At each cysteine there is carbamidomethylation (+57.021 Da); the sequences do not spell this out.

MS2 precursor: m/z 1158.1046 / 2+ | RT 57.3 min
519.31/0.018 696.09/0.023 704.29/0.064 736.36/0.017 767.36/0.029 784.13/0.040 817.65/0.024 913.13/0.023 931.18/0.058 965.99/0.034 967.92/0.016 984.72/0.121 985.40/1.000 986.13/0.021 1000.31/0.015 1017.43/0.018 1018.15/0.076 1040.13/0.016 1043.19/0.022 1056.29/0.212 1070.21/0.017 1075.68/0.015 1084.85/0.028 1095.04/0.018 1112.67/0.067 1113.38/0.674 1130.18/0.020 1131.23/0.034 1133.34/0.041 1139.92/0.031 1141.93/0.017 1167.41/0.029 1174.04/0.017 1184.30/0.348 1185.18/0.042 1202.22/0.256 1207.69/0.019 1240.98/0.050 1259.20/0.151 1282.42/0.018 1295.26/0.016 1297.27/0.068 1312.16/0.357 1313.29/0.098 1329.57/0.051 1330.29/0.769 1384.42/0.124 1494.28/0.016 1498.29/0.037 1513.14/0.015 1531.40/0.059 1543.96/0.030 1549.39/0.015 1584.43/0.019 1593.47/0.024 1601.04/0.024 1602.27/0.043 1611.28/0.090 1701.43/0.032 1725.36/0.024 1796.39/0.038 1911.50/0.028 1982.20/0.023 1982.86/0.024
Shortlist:
* SANLLDVAFSLAGAPALNADADAK	0.99
Mods: none | Formula: C101H163N27O35 | Monoisotopic mass: 2314.1805 Da | Explained intensity: 72% | Cleavages seen: 10 of 23 | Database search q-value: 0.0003 | Protein match: Uncharacterized protein (Amuc_1599, B2ULN2) | Location: 342-365 | Order taken from the database: S1-D6, V7-A8, P15-L17, N18-A21, D22-K24
Marked peaks:
| m/z | ion |
|---|---|
| 696.09 | b7-NH3 |
| 704.29 | y7 |
| 784.13 | b8 |
| 913.13 | b9-H2O |
| 931.18 | b9 |
| 985.40 | y10 |
| 1018.15 | b10 |
| 1056.29 | y11 |
| 1113.38 | y12 |
| 1131.23 | b11 |
| 1167.41 | y13-NH3 |
| 1184.30 | y13 |
| 1185.18 | y13 isotope |
| 1202.22 | b12 |
| 1259.20 | b13 |
| 1297.27 | y14 |
| 1330.29 | b14 |
| 1384.42 | y15 |
| 1531.40 | y16 |
| 1593.47 | b17-H2O |
| 1701.43 | y18 |
| 1982.86 | b21 |

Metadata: Organism of origin: Akkermansia muciniphila ATCC BAA-835. Recorded for this sample: strain: Muc T (ATCC BAA-835); material: cells; genotype: wild type; medium: basal medium with 0.5% purified mucin; time: 15 h. Cleavage enzyme: trypsin. Mass spectrometer: LTQ Orbitrap. Fragmentation method: CID. MS2 resolution: low (0.5 m/z tolerance).